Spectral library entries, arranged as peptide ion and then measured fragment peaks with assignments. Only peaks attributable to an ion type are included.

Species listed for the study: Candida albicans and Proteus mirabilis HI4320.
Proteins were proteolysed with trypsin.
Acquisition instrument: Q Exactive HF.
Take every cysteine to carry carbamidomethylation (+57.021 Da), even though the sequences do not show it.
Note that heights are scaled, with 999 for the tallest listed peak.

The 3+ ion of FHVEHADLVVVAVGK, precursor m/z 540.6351
572.3762 (139) y6, 473.3083 (165) y5, 418.6869 (135) b7^2+, 374.2400 (248) y4, 303.2031 (330) y3,
285.1333 (347) b2, 270.1818 (203) VVA internal, 228.1342 (233) AVG internal, 204.1340 (563) y2, 186.1237 (175) y2-18,
147.1129 (404) y1, 130.0866 (294) y1-17, 129.1023 (701) y1-18, 120.0811 (999) immonium F
Reliability: 99%